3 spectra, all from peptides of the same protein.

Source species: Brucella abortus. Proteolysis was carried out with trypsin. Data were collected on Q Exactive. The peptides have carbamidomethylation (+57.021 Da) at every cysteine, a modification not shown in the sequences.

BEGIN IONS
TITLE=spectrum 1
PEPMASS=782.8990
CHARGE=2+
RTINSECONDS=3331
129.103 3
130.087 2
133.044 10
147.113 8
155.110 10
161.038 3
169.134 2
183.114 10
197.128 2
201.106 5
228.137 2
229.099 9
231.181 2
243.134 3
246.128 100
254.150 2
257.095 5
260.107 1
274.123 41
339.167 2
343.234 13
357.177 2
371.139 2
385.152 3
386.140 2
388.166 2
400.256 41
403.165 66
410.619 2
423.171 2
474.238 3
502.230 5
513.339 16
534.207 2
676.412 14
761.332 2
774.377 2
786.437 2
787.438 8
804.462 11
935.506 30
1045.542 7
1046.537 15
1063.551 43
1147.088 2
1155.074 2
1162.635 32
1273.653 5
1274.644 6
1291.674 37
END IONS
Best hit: CLEVQMQYLGPVK [secure, 99%]
Peaks accounted for:
147.113,y1
343.234,y3
400.256,y4
513.339,y5
804.462,y7
935.506,y8
1162.635,y10
1291.674,y11
274.123,b2
403.165,b3
502.230,b4
761.332,b6
129.103,y1-H2O
130.087,y1-NH3
787.438,y7-NH3
1046.537,y9-NH3
1273.653,y11-H2O
1274.644,y11-NH3
385.152,b3-H2O
133.044,a1
246.128,a2
474.238,a4
774.377,precursor-NH3²⁺
169.134,internal-PV-CO
197.128,internal-PV
228.137,internal-VQ
243.134,internal-LE
254.150,internal-GPV
260.107,internal-QM
339.167,internal-EVQ-H2O
357.177,internal-EVQ
388.166,internal-QMQ
423.171,internal-MQY

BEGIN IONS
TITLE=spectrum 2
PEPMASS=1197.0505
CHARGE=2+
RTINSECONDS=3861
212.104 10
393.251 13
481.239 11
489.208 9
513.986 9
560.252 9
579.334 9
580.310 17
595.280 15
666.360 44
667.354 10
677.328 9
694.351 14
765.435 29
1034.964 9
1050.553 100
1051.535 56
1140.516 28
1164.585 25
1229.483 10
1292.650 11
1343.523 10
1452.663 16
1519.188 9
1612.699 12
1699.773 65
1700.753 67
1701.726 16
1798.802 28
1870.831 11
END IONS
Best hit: NPGGPTAVSCCGANPGMVSWFVK [secure, 99%]
Peaks accounted for:
393.251,y3
579.334,y4
666.360,y5
765.435,y6
1050.553,y9
1164.585,y10
1292.650,y12
1452.663,y13
1612.699,y14
1699.773,y15
1798.802,y16
212.104,b2
595.280,b7
694.351,b8
1229.483,b13
1343.523,b14
677.328,b8-NH3
481.239,internal-PGGPTA

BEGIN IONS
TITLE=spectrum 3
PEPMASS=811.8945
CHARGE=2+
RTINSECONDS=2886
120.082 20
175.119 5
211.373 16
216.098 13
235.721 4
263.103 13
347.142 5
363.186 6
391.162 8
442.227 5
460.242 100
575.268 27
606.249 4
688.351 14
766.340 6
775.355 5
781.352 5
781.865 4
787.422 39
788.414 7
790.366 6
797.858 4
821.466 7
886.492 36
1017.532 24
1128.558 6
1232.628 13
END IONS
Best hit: FDQSQMVVIDPSEK [secure, 99%]
Peaks accounted for:
363.186,y3
460.242,y4
575.268,y5
688.351,y6
787.422,y7
886.492,y8
1017.532,y9
1232.628,y11
263.103,b2
391.162,b3
606.249,b5
442.227,y4-H2O
1128.558,y10-NH3
216.098,internal-QS
347.142,internal-SQM
120.082,F immonium

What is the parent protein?
Homospermidine synthase (BruAb2_0078, Q57A05).

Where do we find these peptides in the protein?
FDQSQMVVIDPSEK (38-51), NPGGPTAVSCCGANPGMVSWFVK (151-173), CLEVQMQYLGPVK (435-447).

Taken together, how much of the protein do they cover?
50 of 481 residues covered (10%).